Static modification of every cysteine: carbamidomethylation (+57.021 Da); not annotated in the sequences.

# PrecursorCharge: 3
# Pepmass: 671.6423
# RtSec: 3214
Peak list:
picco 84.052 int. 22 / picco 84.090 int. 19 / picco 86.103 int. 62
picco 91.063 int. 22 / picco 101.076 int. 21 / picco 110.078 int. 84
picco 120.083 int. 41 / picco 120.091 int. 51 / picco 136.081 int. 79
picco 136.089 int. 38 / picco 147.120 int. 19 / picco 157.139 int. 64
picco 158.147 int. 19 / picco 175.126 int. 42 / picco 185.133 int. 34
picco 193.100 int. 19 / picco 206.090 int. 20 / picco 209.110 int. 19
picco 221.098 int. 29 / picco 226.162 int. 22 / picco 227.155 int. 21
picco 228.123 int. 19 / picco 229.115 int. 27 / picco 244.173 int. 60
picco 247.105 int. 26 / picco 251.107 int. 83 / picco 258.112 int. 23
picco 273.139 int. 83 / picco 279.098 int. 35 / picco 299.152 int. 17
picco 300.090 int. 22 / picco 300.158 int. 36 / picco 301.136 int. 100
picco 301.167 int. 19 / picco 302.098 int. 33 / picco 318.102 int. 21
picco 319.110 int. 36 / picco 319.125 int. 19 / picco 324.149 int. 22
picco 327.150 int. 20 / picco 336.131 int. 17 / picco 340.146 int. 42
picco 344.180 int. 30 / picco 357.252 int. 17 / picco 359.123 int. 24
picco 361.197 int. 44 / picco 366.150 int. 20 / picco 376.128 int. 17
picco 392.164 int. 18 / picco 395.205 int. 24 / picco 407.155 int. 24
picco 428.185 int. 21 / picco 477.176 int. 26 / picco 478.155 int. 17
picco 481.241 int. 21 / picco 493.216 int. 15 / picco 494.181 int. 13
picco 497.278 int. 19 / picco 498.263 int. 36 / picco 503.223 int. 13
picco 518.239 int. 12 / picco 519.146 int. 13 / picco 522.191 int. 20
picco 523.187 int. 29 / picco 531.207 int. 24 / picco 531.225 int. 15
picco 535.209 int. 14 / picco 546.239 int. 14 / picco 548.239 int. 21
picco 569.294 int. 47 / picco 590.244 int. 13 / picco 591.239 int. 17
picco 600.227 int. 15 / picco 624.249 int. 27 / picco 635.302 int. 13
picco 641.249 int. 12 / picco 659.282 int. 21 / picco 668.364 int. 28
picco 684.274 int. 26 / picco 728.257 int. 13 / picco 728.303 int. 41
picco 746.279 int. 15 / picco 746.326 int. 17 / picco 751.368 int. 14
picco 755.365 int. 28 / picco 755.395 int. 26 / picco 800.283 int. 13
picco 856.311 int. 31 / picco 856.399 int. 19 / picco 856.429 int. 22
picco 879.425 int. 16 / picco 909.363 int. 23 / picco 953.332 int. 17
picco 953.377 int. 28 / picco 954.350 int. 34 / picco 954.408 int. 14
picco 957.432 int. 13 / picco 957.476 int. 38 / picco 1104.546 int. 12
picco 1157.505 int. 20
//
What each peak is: 175.126 -> y1 +R | 361.197 -> y2 +W | 498.263 -> y3 +H | 569.294 -> y4 +A | 668.364 -> y5 +V | 755.395 -> y6 +S | 856.429 -> y7 +T | 957.476 -> y8 +T | 1104.546 -> y9 +F | 301.136 -> b2 +HY | 531.225 -> b4 +TE | 659.282 -> b5 +Q | 746.326 -> b6 +S | 909.363 -> b7 +Y | 1157.505 -> b9 +FT | 344.180 -> y2-NH3 | 481.241 -> y3-NH3 | 641.249 -> b5-H2O | 728.303 -> b6-H2O | 273.139 -> a2 | 503.223 -> a4 | 395.205 -> internal SVAH | 120.083 -> imm F
Best hit: HYTEQSYFTTSVAHWR
Match probability: 99%
Alternatives: none found
Molecular formula: C92H125N25O27; Calculated mass: 2011.9177 Da; Bonds covered: 13 of 15; Precursor neutral mass: 2011.905 Da; Residues the ladder does not order: H1-Y2, T3-E4

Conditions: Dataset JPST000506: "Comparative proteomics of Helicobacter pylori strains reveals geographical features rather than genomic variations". The sample: organism: Helicobacter pylori. enzyme=trypsin.